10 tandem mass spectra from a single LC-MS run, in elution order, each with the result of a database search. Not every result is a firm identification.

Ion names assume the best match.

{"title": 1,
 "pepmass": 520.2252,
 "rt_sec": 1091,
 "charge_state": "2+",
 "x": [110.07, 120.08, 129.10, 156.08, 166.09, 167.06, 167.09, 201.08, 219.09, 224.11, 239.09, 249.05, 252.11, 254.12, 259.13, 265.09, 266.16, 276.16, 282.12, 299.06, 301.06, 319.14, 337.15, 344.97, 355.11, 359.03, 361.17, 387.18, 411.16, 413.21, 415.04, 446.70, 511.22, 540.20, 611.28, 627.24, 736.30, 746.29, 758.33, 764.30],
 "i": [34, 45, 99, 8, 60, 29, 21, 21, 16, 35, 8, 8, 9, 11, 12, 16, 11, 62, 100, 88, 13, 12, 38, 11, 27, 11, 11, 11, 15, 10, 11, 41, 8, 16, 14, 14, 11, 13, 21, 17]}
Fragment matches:
immonium H 110.07
a2 254.12
y2-NH3 259.13
y2 276.16
b2 282.12
b3 411.16
y3 413.21
b7++ 446.70
parent-H2O++ 511.22
b4 540.20
y5-H2O 611.28
b5 627.24
a6 736.30
b6-H2O 746.29
y6 758.33
b6 764.30
Rank 1: [+57.0215]-SHEESHKE
Confidence in the match: low, 50%
Runners-up: SH[+57.0215]EESHKE - very low, 20%
The peaks do not settle the modification site.
Measured neutral mass: 1038.436 Da

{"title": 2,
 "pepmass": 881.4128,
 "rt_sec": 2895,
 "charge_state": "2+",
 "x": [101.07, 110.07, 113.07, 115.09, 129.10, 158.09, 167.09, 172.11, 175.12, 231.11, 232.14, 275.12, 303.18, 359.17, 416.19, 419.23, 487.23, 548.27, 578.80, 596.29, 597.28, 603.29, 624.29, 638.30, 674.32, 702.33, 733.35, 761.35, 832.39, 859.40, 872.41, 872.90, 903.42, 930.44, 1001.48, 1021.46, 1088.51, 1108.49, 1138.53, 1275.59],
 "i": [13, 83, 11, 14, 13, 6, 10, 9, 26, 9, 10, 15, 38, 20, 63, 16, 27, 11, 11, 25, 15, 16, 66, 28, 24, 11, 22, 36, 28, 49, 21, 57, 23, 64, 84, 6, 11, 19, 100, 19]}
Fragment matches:
immonium Q 101.07
immonium H 110.07
y1-NH3 158.09
y1 175.12
b2 231.11
y2 232.14
int(HH) 275.12
y3 303.18
b3 359.17
b4 416.19
b5 487.23
a6 596.29
y6 603.29
b6 624.29
y13++ 638.30
y7 674.32
y15++ 702.33
a7 733.35
b7 761.35
b8 832.39
y9 859.40
parent-H2O++ 872.41
parent-NH3++ 872.90
b9 903.42
y10 930.44
y11 1001.48
b11 1088.51
y12 1138.53
y13 1275.59
Rank 1: [+26.0157]-FGQGAHHAAGQAGNEAGR
Confidence in the match: high, 90%
Runners-up: none found
Precursor error: +1.1 ppm
Measured neutral mass: 1760.811 Da
Residues whose order the peaks leave open: F1-G2, G10-Q11, G13-E15

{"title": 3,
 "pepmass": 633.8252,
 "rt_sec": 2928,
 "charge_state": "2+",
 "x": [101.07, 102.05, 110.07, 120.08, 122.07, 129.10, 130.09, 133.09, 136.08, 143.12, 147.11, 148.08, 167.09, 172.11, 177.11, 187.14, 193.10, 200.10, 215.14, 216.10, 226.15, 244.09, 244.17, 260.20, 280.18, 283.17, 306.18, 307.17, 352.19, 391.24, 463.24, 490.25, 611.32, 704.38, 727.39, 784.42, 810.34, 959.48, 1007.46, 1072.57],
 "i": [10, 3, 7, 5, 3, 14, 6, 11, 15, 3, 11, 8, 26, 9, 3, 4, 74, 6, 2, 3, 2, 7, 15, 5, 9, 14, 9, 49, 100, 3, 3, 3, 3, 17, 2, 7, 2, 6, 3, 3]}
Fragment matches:
immonium Q 101.07
immonium E 102.05
immonium H 110.07
y1-H2O 129.10
y1-NH3 130.09
y1 147.11
a1 167.09
y2 260.20
a2 280.18
y8 959.48
b8 1007.46
y9 1072.57
Rank 1: [+57.0215]-HLEQQEGQLK
Confidence in the match: very low, 35%
Runners-up: none found
Measured neutral mass: 1265.636 Da

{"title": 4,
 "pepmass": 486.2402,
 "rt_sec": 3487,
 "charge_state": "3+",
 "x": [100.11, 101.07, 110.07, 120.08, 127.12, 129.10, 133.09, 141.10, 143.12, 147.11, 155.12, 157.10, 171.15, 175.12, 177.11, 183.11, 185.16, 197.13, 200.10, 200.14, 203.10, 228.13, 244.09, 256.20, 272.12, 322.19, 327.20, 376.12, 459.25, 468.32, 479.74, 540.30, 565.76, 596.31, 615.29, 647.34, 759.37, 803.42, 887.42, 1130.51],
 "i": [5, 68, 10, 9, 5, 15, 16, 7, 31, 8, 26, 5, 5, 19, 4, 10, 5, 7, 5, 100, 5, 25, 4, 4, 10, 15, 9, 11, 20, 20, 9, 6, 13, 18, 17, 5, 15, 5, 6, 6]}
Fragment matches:
a1 101.07
immonium H 110.07
immonium F 120.08
int(VG-CO) 129.10
int(VG) 157.10
y1 175.12
int(AQ) 200.10
a2 200.14
b2 228.13
int(GDA) 244.09
int(VGD) 272.12
y2 322.19
b3 327.20
y3 459.25
y7++ 479.74
y9++ 565.76
y4 596.31
y10++ 615.29
y5 759.37
y6 887.42
y9 1130.51
Rank 1: [+57.0215]-AVVGDAQYHHFR
Confidence in the match: moderate, 70%
Runners-up: none found
Measured neutral mass: 1455.699 Da

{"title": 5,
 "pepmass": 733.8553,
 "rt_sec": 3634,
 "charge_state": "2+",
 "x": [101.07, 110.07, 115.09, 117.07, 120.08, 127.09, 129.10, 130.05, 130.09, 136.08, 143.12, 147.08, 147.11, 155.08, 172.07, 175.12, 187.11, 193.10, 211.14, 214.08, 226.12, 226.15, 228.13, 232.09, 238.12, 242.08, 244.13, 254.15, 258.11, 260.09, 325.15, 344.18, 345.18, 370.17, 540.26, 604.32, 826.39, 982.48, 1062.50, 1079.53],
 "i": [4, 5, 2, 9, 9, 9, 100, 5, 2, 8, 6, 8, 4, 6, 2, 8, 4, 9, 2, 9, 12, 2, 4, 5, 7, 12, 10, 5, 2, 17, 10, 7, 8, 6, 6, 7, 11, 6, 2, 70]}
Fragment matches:
a1 117.07
immonium Y 136.08
y1 175.12
a2 232.09
b2-H2O 242.08
int(PGV) 254.15
b2 260.09
b3-H2O 370.17
y9++ 540.26
y10++ 604.32
y6 826.39
y8 982.48
y9-NH3 1062.50
y9 1079.53
Rank 1: [+57.0215]-SDKPGVYTNIC[+57.0215]R
Confidence in the match: very low, 35%
Runners-up: none found
Measured neutral mass: 1465.696 Da

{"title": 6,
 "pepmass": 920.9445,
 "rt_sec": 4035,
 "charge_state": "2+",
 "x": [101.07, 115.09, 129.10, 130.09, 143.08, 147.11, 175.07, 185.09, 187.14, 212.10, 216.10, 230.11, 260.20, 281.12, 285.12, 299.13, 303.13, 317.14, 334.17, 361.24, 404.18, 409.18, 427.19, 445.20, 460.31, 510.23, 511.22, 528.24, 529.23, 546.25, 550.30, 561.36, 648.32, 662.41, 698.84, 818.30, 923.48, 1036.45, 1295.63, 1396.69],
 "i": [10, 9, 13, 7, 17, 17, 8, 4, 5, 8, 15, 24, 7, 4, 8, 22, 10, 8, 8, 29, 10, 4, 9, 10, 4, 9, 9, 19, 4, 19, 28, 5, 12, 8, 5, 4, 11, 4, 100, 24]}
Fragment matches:
immonium Q 101.07
a2 115.09
y1-H2O 129.10
y1-NH3 130.09
b2 143.08
y1 147.11
int(SS) 175.07
b3-H2O 212.10
int(SQ) 216.10
b3 230.11
int(SSQ-H2O) 285.12
b4-H2O 299.13
int(SSQ) 303.13
b4 317.14
int(SSQT) 404.18
b5-H2O 427.19
b5 445.20
b6-H2O 528.24
b6-NH3 529.23
b6 546.25
y11++ 648.32
y12++ 698.84
y11 1295.63
y12 1396.69
Rank 1: AASSQTPTM[+57.0215]C[+57.0215]TTTVTVK
Confidence in the match: very low, 35%
Runners-up: none found
Measured neutral mass: 1839.874 Da

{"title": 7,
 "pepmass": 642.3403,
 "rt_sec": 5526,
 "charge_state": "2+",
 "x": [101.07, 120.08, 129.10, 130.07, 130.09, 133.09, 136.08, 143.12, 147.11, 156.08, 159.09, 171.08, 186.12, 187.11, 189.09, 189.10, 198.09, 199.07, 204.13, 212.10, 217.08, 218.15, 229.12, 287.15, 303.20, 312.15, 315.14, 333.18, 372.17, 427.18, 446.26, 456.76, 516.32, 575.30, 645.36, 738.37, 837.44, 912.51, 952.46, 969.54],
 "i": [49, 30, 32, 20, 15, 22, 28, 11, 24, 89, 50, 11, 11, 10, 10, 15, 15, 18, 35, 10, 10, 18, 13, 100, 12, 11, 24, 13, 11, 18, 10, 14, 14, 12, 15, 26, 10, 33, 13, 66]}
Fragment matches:
a1 101.07
y1-H2O 129.10
y1-NH3 130.09
y1 147.11
immonium W 159.09
y2-H2O 186.12
y2-NH3 187.11
y2 204.13
int(GPG) 212.10
a2 287.15
y3 303.20
b2 315.14
b3 372.17
y10++ 456.76
y6 516.32
y7 645.36
y10 912.51
y11 969.54
Rank 1: [+57.0215]-AWGPGLEGGVVGK
Confidence in the match: moderate, 65%
Runners-up: none found
Measured neutral mass: 1282.666 Da

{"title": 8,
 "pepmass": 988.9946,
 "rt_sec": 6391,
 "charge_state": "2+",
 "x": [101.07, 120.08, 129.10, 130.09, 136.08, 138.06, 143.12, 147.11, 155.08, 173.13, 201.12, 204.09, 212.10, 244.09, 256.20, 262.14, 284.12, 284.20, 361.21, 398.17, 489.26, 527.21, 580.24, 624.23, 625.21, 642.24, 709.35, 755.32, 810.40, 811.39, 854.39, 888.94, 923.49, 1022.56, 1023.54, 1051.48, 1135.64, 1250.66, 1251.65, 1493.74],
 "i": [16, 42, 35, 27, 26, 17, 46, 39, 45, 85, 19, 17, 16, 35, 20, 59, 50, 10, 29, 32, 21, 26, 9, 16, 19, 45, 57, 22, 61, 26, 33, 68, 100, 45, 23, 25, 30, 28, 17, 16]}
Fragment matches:
immonium Q 101.07
y1-H2O 129.10
y1-NH3 130.09
immonium Y 136.08
y1 147.11
int(PG) 155.08
a2 173.13
b2 201.12
int(Q[+0.9840]N) 244.09
y2 262.14
int(PGQ[+0.9840]) 284.12
y3 361.21
int(PGQ[+0.9840]N) 398.17
y4 489.26
int(PGQ[+0.9840]NE) 527.21
int(PGQ[+0.9840]NED) 642.24
y6 709.35
y7 810.40
y16++ 888.94
y8 923.49
y9 1022.56
y10 1135.64
y11 1250.66
y13 1493.74
Rank 1: SLPGQ[+0.9840]NEDLVLTGYQVDK
Confidence in the match: high, 90%
Runners-up: none found
Precursor error: +0.4 ppm
Measured neutral mass: 1975.975 Da
Residues whose order the peaks leave open: S1-L2, P3-Q5, N6-E7, G13-Y14

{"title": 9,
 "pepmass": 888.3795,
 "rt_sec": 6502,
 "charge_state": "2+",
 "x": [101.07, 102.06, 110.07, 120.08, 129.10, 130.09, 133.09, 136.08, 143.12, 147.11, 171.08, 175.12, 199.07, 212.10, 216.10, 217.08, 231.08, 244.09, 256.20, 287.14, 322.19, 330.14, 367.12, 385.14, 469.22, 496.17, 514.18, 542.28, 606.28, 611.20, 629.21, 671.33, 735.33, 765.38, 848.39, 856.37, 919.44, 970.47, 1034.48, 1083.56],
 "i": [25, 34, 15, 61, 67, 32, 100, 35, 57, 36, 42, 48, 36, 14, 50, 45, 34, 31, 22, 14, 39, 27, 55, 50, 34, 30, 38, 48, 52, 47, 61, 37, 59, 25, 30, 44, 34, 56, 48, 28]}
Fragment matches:
a1 102.06
immonium H 110.07
immonium F 120.08
int(S[-18.0106]E-CO) 171.08
y1 175.12
int(S[-18.0106]E) 199.07
y2 322.19
b4-H2O 367.12
b4 385.14
y3 469.22
b5-H2O 496.17
b5 514.18
y4-CH4SO 542.28
y4 606.28
b6-H2O 611.20
b6 629.21
y5-CH4SO 671.33
y5 735.33
y6 848.39
y7 919.44
y8-CH4SO 970.47
y8 1034.48
y9-CH4SO 1083.56
Rank 1: EGS[-18.0106]EEDLDALEHM[+15.9949]FR
Confidence in the match: very low, 30%
Runners-up: E[-18.0106]GSEEDLDALEHM[+15.9949]FR - very low, 20%; EGSE[-18.0106]EDLDALEHM[+15.9949]FR - very low, 20%; EGSEED[-18.0106]LDALEHM[+15.9949]FR - very low, 10%
The peaks do not settle the modification site.
Measured neutral mass: 1774.744 Da

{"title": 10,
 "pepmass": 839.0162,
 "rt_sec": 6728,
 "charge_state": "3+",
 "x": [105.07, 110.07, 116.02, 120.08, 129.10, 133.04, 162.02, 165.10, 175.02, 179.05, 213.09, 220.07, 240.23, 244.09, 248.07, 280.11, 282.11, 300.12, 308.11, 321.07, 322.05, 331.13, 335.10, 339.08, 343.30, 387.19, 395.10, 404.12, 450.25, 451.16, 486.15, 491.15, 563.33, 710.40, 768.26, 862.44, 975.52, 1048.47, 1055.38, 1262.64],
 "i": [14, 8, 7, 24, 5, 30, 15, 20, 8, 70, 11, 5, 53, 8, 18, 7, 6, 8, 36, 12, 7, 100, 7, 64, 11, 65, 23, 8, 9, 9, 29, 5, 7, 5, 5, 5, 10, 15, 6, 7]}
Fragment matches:
immonium H 110.07
immonium F 120.08
immonium C(cam) 133.04
y1 179.05
a2 220.07
b2 248.07
int(PDS-H2O) 282.11
int(PDS) 300.12
y2-H2O 321.07
b3 335.10
y2 339.08
b4-H2O 404.12
y3 486.15
b5-H2O 491.15
b7 768.26
y9 1048.47
b10 1055.38
Rank 1: SC[+57.0215]SSSC[+57.0215]VATDPDSIGAAHLIFC[+57.0215]C[+57.0215]
Confidence in the match: high, 90%
Runners-up: none found
Precursor error: -0.6 ppm
Measured neutral mass: 2514.027 Da
Cleavage: one end was not made by the enzyme
Residues whose order the peaks leave open: S1-C2, S4-V7, A8-D10, P11-I14, G15-I20

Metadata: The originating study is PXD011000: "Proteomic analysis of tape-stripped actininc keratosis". The sample was sourced from Homo sapiens. Sample conditions: material: skin stratum corneum (tape strip); clinical group: actinic keratosis lesion. Protease for the digest: trypsin. The instrument in this experiment was Q Exactive; ions were fragmented by HCD.